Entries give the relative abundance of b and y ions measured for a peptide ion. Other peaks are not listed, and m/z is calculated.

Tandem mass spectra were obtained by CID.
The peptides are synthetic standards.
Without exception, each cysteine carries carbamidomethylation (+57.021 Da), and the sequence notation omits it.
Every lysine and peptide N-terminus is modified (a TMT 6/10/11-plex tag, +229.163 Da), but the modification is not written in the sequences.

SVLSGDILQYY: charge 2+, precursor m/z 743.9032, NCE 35
(1142.662 1000) [b9]
(1071.536 77) [y9]
(1014.603 423) [b8]
(958.452 77) [y8]
(901.519 500) [b7]
(788.435 115) [b6]
(699.371 154) [y5]
(616.387 38) [b4]
(586.287 154) [y4]
(529.355 192) [b3]
(473.203 154) [y3]
(416.271 38) [b2]
(345.145 423) [y2]

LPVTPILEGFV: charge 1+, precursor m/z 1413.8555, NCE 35
(1296.776 1000) [b10]
(1149.708 120) [b9]
(1092.687 190) [b8]
(1071.609 270) [y10]
(963.644 160) [b7]
(850.560 70) [b6]
(774.440 130) [y7]
(677.387 190) [y6]
(640.423 120) [b4]
(564.303 30) [y5]
(539.375 80) [b3]
(451.219 10) [y4]
(440.307 10) [b2]

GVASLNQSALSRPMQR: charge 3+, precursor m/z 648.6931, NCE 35
(1257.700 36) [b11]
(1170.668 18) [b10]
(1057.584 36) [b9]
(1045.557 18) [y9]
(986.547 54) [b8]
(958.525 36) [y8]
(899.515 107) [b7]
(887.488 54) [y7]
(885.480 1000) [b15 2+]
(829.444 143) [y15 2+]
(821.451 89) [b14 2+]
(779.910 303) [y14 2+]
(774.404 18) [y6]
(771.456 322) [b6]
(755.931 54) [b13 2+]
(744.391 143) [y13 2+]
(707.404 447) [b12 2+]
(700.875 71) [y12 2+]
(687.372 54) [y5]
(657.413 286) [b5]
(587.311 36) [y10 2+]
(544.329 393) [b4]
(531.271 554) [y4]
(523.282 36) [y9 2+]
(479.766 71) [y8 2+]
(457.297 196) [b3]
(444.248 54) [y7 2+]
(434.218 18) [y3]
(386.260 214) [b2]
(344.190 18) [y5 2+]
(303.178 36) [y2]
(287.192 89) [b1]

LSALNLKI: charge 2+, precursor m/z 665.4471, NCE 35
(987.640 600) [y7]
(900.608 190) [y6]
(841.534 180) [b6]
(829.571 220) [y5]
(728.450 210) [b5]
(716.487 270) [y4]
(614.407 280) [b4]
(602.444 130) [y3]
(599.900 1000) [b7 2+]
(501.323 200) [b3]
(494.324 10) [y7 2+]
(489.360 220) [y2]
(450.808 30) [y6 2+]
(430.286 150) [b2]
(343.254 220) [b1]

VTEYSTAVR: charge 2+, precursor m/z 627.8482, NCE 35
(1080.578 480) [b8]
(981.509 570) [b7]
(926.458 1000) [y8]
(910.472 190) [b6]
(825.410 180) [y7]
(809.424 160) [b5]
(722.392 230) [b4]
(696.367 620) [y6]
(559.329 620) [b3]
(533.304 100) [y5]
(446.272 160) [y4]
(430.286 120) [b2]
(345.224 50) [y3]
(329.239 310) [b1]
(274.187 20) [y2]
(175.119 10) [y1]

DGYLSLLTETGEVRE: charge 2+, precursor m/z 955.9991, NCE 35
(1607.837 80) [b13]
(1566.801 700) [y14]
(1509.780 400) [y13]
(1508.768 510) [b12]
(1379.726 70) [b11]
(1346.716 470) [y12]
(1322.704 140) [b10]
(1233.632 900) [y11]
(1221.656 420) [b9]
(1146.600 400) [y10]
(1092.614 270) [b8]
(1033.516 640) [y9]
(991.566 710) [b7]
(920.432 720) [y8]
(882.472 1000) [b14 2+]
(878.482 780) [b6]
(819.384 290) [y7]
(783.904 60) [y14 2+]
(765.398 670) [b5]
(755.393 30) [y13 2+]
(690.342 710) [y6]
(678.366 540) [b4]
(673.862 30) [y12 2+]
(617.320 30) [y11 2+]
(589.294 120) [y5]
(573.804 30) [y10 2+]
(565.282 700) [b3]
(532.273 30) [y4]
(517.262 20) [y9 2+]
(460.720 20) [y8 2+]
(403.230 490) [y3]
(402.219 220) [b2]
(345.197 390) [b1]
(304.162 20) [y2]

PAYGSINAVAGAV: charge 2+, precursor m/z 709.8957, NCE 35
(1173.646 50) [b10]
(1102.609 150) [b9]
(1003.541 75) [b8]
(818.461 50) [b6]
(618.345 25) [b4]
(601.330 1000) [y7]
(561.323 25) [b3]
(398.260 50) [b2]
(317.182 50) [y4]

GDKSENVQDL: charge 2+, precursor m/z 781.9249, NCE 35
(1188.662 40) [b7]
(1161.631 80) [y8]
(1089.594 20) [b6]
(975.551 20) [b5]
(759.477 40) [b3]
(717.341 190) [y6]
(716.378 1000) [b9 2+]
(658.864 130) [b8 2+]
(638.833 20) [y9 2+]
(594.835 140) [b7 2+]
(588.299 30) [y5]
(581.319 70) [y8 2+]
(545.301 110) [b6 2+]
(488.279 50) [b5 2+]
(474.256 20) [y4]
(402.219 80) [b2]

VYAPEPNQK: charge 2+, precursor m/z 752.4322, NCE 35
(1175.626 380) [y8]
(1128.589 70) [b8]
(1012.562 260) [y7]
(1000.530 40) [b7]
(941.525 1000) [y6]
(844.473 40) [y5]
(789.434 360) [b5]
(715.430 750) [y4]
(660.392 20) [b4]
(618.377 40) [y3]
(588.317 20) [y8 2+]
(563.339 730) [b3]
(506.785 20) [y7 2+]
(504.334 70) [y2]
(492.302 500) [b2]
(471.266 40) [y6 2+]
(376.276 150) [y1]
(358.219 40) [y4 2+]
(329.239 290) [b1]

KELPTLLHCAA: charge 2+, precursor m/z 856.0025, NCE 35
(1390.882 70) [b8]
(1253.823 1000) [b7]
(1140.739 370) [b6]
(1124.577 30) [y10]
(1027.655 130) [b5]
(995.534 70) [y9]
(926.608 10) [b4]
(882.450 150) [y8]
(829.555 350) [b3]
(811.479 950) [b10 2+]
(785.397 60) [y7]
(775.960 700) [b9 2+]
(716.471 230) [b2]
(695.945 650) [b8 2+]
(684.350 60) [y6]
(627.415 1000) [b7 2+]
(587.428 90) [b1]
(571.266 600) [y5]
(514.331 120) [b5 2+]
(498.271 10) [y9 2+]
(458.182 210) [y4]
(321.123 50) [y3]

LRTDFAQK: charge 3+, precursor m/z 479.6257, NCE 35
(722.440 312) [y4]
(715.430 16) [b4]
(575.371 82) [y3]
(531.301 49) [b7 2+]
(504.334 82) [y2]
(469.761 33) [y6 2+]
(467.271 66) [b6 2+]
(431.753 49) [b5 2+]
(376.276 115) [y1]
(358.219 1000) [b4 2+]
(288.189 33) [y3 2+]
(250.181 33) [b2 2+]

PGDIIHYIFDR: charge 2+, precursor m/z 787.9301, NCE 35
(1400.741 420) [b10]
(1285.714 40) [b9]
(1248.637 50) [y10]
(1191.616 40) [y9]
(1138.646 70) [b8]
(1076.589 950) [y8]
(1025.562 110) [b7]
(963.505 170) [y7]
(862.498 150) [b6]
(850.421 170) [y6]
(725.440 330) [b5]
(713.362 200) [y5]
(700.874 120) [b10 2+]
(643.361 70) [b9 2+]
(624.822 30) [y10 2+]
(612.355 170) [b4]
(596.311 10) [y9 2+]
(569.827 90) [b8 2+]
(550.298 60) [y4]
(513.284 170) [b7 2+]
(499.271 1000) [b3]
(482.256 10) [y7 2+]
(437.214 30) [y3]
(431.753 300) [b6 2+]
(384.244 50) [b2]
(290.146 10) [y2]

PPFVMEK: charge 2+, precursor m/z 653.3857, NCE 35
(979.548 1000) [y6]
(930.496 420) [b6]
(882.496 130) [y5]
(801.453 190) [b5]
(735.427 270) [y4]
(670.413 320) [b4]
(636.359 720) [y3]
(571.344 260) [b3]
(505.318 250) [y2]
(490.278 50) [y6 2+]
(424.276 10) [b2]
(376.276 550) [y1]
(327.223 20) [b1]

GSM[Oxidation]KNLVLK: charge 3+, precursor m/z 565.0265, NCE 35
(602.860 667) [b7 2+]
(553.326 333) [b6 2+]
(521.259 333) [b3]
(489.360 667) [y2]
(376.276 1000) [y1]